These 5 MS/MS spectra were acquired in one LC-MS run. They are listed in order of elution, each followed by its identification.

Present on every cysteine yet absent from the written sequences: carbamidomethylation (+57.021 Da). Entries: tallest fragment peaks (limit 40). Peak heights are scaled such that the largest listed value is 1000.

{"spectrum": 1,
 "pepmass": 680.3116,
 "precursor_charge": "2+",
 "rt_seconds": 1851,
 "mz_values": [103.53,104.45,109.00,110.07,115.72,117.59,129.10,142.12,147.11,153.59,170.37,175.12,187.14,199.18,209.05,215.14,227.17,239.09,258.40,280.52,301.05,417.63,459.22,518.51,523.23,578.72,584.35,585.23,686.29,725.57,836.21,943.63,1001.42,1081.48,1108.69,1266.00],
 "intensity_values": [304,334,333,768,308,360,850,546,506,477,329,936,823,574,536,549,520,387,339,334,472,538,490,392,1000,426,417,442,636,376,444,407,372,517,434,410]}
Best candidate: LTGSSDLYGM[+15.9949]SGR (90%)
Peak labels: 175.12 (y1), 187.14 (a2), 215.14 (b2), 523.23 (y5), 686.29 (y6), 1081.48 (y11-CH4SO)

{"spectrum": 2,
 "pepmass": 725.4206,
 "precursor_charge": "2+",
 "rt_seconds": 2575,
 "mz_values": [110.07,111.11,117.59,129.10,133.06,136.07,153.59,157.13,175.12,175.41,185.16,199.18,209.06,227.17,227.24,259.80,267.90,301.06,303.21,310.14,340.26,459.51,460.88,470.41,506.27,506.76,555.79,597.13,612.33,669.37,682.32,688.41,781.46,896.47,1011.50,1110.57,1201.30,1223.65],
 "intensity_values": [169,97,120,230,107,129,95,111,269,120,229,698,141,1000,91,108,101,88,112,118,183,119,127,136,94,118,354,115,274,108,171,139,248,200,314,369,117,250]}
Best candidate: LLIVDDHELVRK (90%)
Peak labels: 110.07 (H immonium), 129.10 (y1-H2O), 199.18 (a2), 227.17 (b2), 303.21 (y2), 340.26 (b3), 506.27 (y8++), 555.79 (y9++), 612.33 (y10++), 669.37 (b6), 781.46 (y6), 896.47 (y7), 1011.50 (y8), 1110.57 (y9), 1223.65 (y10)

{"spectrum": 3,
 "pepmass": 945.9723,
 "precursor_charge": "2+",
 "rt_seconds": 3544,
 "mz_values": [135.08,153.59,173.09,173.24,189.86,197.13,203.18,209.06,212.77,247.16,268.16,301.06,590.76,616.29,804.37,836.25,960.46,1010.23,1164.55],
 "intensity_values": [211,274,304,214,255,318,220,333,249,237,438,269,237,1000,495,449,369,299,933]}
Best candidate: ATSTPVAVGFGVSTPEDAGK (90%)
Peak labels: 173.09 (b2), 197.13 (int PV), 268.16 (int PVA), 616.29 (y6), 804.37 (y8), 960.46 (y10), 1164.55 (y12)

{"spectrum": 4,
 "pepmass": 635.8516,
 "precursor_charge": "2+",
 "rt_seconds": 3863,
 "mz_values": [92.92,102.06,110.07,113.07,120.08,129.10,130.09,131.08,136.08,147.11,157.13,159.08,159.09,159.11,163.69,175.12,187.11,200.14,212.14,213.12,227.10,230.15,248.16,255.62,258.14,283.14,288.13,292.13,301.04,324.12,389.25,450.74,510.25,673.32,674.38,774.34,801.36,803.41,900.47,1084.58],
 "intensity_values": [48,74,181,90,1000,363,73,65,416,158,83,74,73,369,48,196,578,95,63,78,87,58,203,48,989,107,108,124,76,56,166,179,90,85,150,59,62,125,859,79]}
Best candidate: SVALPEGLDTLR (99%)
Peak labels: 102.06 (E immonium), 159.11 (a2), 175.12 (y1), 187.11 (b2), 227.10 (int PE), 230.15 (a3), 258.14 (b3), 389.25 (y3), 450.74 (y8++), 674.38 (y6), 803.41 (y7), 900.47 (y8)

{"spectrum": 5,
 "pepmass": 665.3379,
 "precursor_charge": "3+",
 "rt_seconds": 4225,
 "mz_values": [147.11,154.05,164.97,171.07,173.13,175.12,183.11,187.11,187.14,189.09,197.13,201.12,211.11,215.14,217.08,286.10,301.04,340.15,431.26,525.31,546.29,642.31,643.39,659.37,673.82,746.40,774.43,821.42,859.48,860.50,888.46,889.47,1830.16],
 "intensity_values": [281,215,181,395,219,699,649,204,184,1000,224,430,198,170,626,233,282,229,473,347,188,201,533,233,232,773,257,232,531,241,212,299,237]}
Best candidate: SESDAEKFQILSLDGGGIK (90%)
Peak labels: 147.11 (y1), 173.13 (int LS-CO), 183.11 (int LS-H2O), 189.09 (a2), 201.12 (int LS), 217.08 (b2), 286.10 (b3-H2O), 431.26 (y5), 546.29 (y6), 659.37 (y7), 746.40 (y8), 859.48 (y9), 889.47 (y17++)

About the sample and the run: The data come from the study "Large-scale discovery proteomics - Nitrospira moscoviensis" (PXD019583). The sample was prepared from Nitrospira moscoviensis. Experimental condition: run type: fraction series; strain: M-1; genome: NZ_CP011801.1; material: cells; medium: NOB mineral salts medium with nitrite; setting: membrane bioreactor, steady state; extract: soluble protein fraction, high pH reversed-phase fractionated; fraction: high pH fraction 4. The enzyme used for digestion was trypsin. Note that the instrument was Q Exactive.